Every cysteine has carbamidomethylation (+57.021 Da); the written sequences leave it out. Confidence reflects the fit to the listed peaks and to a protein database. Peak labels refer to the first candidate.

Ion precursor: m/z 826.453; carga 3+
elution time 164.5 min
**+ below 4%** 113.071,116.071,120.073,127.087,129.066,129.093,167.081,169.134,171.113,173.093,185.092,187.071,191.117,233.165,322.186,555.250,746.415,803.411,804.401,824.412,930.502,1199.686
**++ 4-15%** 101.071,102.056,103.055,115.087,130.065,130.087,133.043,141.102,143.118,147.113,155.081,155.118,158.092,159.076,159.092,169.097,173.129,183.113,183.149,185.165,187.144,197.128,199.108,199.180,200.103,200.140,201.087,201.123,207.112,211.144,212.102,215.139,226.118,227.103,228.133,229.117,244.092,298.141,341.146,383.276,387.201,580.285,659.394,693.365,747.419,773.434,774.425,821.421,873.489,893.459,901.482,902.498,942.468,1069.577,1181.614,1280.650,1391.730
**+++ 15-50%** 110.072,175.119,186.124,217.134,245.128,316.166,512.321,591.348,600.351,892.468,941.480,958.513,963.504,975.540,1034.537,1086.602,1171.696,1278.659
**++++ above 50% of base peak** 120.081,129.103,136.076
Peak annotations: 101.071 imm. Q; 102.056 imm. E; 120.081 imm. F; 127.087 b2-17^2; 158.092 y1-17; 175.119 y1; 316.166 PFA internal; 322.186 y2; 383.276 b3; 387.201 PFAA internal; 512.321 b4; 580.285 y5; 591.348 b10-18^2; 600.351 b10^2; 659.394 b5; 693.365 y6; 773.434 b6; 803.411 y7-18; 804.401 y7-17; 821.421 y7; 873.489 a7; 892.468 y8; 901.482 b7; 941.480 b8-17; 958.513 b8; 963.504 y9; 1034.537 y10; 1069.577 b9-17; 1086.602 b9; 1171.696 a10; 1181.614 y11; 1199.686 b10; 1278.659 y12; 1391.730 y13
Candidates, best first:
* RLLEFNQGKLPFAAAQIGNSFR, probability 99%
Formula: C113H177N33O30
Monoisotopic mass: 2476.3339 Da
Share of listed intensity explained: 43%
Backbone bonds with an ion: 17 of 21
Neutral mass: 2476.337 Da
Stretches of unproven order: R1-L3, G18-S20

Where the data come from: organism=Homo sapiens. Sample conditions: strain: HUVEC (primary human umbilical vein endothelial cells); material: endothelial cells; treatment: interleukin 1-beta; extract: cytoplasmic fraction; method: Q Exactive, data-dependent acquisition, label-free. The proteins underwent trypsin digestion. MS/MS fragmentation: HCD.